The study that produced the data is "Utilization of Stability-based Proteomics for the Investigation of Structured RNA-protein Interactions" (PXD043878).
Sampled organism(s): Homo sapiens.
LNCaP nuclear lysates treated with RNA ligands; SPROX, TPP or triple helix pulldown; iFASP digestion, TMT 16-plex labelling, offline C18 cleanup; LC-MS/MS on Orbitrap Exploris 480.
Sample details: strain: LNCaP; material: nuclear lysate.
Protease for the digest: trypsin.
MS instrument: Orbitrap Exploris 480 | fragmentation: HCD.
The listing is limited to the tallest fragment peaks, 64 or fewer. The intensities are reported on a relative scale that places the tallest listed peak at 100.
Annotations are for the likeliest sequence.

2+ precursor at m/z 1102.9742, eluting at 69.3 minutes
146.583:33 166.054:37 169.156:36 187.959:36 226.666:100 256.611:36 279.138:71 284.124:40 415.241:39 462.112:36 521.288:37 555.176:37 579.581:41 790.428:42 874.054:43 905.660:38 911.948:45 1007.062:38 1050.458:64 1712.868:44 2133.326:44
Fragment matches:
166.054,y1+
279.138,y2+
521.288,b2+
1050.458,b7+
284.124,int. GPE
Shortlist:
  [+304.2071]-SEPDDSDPFSFDGPEIM[+15.9949] - strong, 90%
Chemical formula: C89[13C]7H138N18[15N]2O37S | Precursor error: -4.1 ppm | Backbone bonds with an ion: 4 of 16 | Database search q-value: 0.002 | Taxon: Homo sapiens | Neutral mass: 2203.934 Da | Order not fixed by the main ion series: S1-E2, P3-D7, P8-E15